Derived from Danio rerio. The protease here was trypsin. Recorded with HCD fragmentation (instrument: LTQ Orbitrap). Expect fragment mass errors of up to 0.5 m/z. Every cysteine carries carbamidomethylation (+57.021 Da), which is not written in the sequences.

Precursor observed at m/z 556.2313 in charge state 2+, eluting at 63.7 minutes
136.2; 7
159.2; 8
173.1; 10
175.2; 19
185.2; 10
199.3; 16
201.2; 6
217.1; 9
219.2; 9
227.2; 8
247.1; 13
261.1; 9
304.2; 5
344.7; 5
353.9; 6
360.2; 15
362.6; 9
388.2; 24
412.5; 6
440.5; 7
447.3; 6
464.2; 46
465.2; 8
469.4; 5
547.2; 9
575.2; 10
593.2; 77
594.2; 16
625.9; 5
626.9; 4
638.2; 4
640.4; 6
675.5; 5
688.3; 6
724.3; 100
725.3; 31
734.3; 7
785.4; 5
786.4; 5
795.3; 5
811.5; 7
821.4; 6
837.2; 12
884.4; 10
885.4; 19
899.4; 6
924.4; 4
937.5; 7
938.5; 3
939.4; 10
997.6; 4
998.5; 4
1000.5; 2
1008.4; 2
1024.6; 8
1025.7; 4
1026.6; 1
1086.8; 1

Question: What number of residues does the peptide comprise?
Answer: Residue count: 8.

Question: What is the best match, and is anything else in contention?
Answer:
1) [Gln->pyro-Glu]-QYIMECER	99%

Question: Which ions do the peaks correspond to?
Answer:
y1+ +R: 175.2
y2+ +E: 304.2
y3+ +C: 464.2
y4+ +E: 593.2
y5+ +M: 724.3
y5++: 362.6
y6+ +I: 837.2
y7+ +Y: 1000.5
b3+ +[Gln->pyro-Glu]-QYI: 388.2
b7+: 937.5
y4-H2O+: 575.2
a2+: 247.1
a3+: 360.2
prec-H2O++: 547.2
immonium Y: 136.2
y3+ 13C: 465.2
y4+ 13C: 594.2
y5+ 13C: 725.3
b7+ 13C: 938.5

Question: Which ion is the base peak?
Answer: The ion y5+ accounts for m/z 724.3: the last 5 residues (MECER), charge 1+.

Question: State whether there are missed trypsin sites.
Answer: No site was missed.